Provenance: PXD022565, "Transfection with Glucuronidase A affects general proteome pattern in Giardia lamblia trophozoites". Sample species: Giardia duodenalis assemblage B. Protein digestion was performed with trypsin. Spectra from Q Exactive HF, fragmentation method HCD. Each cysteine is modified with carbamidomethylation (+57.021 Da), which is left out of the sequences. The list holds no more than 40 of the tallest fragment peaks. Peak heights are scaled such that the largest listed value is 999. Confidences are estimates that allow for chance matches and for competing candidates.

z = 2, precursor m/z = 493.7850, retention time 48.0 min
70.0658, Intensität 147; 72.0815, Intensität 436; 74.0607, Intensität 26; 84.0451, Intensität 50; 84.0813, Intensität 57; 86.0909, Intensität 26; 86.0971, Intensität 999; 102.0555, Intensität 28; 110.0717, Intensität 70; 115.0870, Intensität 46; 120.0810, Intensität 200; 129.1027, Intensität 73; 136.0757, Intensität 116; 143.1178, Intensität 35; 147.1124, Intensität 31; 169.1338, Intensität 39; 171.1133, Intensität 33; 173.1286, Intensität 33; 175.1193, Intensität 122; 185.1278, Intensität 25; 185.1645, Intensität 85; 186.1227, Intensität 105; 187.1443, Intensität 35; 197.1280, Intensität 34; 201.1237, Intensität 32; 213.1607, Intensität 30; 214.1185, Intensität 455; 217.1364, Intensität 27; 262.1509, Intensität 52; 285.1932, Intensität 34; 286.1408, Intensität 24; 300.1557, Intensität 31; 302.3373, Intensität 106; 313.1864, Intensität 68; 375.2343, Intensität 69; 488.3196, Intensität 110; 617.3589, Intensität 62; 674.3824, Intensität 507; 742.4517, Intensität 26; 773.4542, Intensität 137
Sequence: (+43.01)-GLVGEIISR 80%
Peaks accounted for:
70.0658, Intensität 147 ?; 72.0815, Intensität 436 immonium V; 74.0607, Intensität 26 ?; 84.0451, Intensität 50 immonium E-H2O; 84.0813, Intensität 57 ?; 86.0909, Intensität 26 ?; 86.0971, Intensität 999 immonium L/I; 102.0555, Intensität 28 immonium E; 110.0717, Intensität 70 ?; 115.0870, Intensität 46 ?; 120.0810, Intensität 200 ?; 129.1027, Intensität 73 ?; 136.0757, Intensität 116 ?; 143.1178, Intensität 35 ?; 147.1124, Intensität 31 ?; 169.1338, Intensität 39 ?; 171.1133, Intensität 33 ?; 173.1286, Intensität 33 internal IS-CO; 175.1193, Intensität 122 y1; 185.1278, Intensität 25 ?; 185.1645, Intensität 85 internal LV-CO; 186.1227, Intensität 105 a2; 187.1443, Intensität 35 ?; 197.1280, Intensität 34 ?; 201.1237, Intensität 32 internal IS; 213.1607, Intensität 30 internal LV; 214.1185, Intensität 455 b2; 217.1364, Intensität 27 ?; 262.1509, Intensität 52 y2; 285.1932, Intensität 34 a3; 286.1408, Intensität 24 internal VGE; 300.1557, Intensität 31 internal GEI; 302.3373, Intensität 106 ?; 313.1864, Intensität 68 b3; 375.2343, Intensität 69 y3; 488.3196, Intensität 110 y4; 617.3589, Intensität 62 y5; 674.3824, Intensität 507 y6; 742.4517, Intensität 26 ?; 773.4542, Intensität 137 y7